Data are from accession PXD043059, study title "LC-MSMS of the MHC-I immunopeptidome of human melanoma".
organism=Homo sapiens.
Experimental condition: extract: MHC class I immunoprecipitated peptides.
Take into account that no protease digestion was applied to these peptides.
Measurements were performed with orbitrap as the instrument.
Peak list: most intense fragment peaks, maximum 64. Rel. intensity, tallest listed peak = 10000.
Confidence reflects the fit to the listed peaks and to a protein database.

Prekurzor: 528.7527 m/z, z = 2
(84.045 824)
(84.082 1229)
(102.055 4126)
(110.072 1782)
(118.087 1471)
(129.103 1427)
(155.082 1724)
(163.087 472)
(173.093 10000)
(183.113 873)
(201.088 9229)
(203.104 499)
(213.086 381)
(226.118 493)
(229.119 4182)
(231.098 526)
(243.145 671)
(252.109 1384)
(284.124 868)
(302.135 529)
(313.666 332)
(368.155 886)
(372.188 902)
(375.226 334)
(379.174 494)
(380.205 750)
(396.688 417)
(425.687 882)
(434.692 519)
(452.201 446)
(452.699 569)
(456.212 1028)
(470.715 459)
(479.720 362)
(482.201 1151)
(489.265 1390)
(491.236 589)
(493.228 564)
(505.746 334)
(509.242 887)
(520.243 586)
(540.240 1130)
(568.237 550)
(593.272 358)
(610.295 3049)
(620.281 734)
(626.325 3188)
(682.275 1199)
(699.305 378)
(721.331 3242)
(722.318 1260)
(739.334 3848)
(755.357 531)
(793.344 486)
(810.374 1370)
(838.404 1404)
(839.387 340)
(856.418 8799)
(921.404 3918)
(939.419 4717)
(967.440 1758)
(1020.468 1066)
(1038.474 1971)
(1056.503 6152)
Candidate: AETEHNKEV [very strong]
Mods: none
Elemental formula: C43H69N13O18
Theoretical neutral mass: 1055.4884 Da
Mass error: +2.4 ppm
Bond coverage: 8 of 8
Residues the ladder does not order: none
Explained peaks:
  118.09 y1
  375.23 y3
  489.27 y4
  626.33 y5
  313.67 y5^2
  755.36 y6
  856.42 y7
  493.23 y8^2
  201.09 b2
  302.14 b3
  568.24 b5
  682.28 b6
  810.37 b7
  939.42 b8
  229.12 y2-H2O
  838.40 y7-H2O
  839.39 y7-NH3
  967.44 y8-H2O
  284.12 b3-H2O
  793.34 b7-NH3
  396.69 b7-H2O^2
  921.40 b8-H2O
  173.09 a2
  540.24 a5
  520.24 precursor-NH3^2
  1056.50 precursor
  203.10 internal ET-CO
  213.09 internal ET-H2O
  231.10 internal ET
  243.15 internal NK
  252.11 internal HN
  368.16 internal TEH
  372.19 internal NKE
  380.21 internal HNK
  482.20 internal TEHN
  84.05 immonium E-H2O
  84.08 immonium K-NH3
  102.06 immonium E
  110.07 immonium H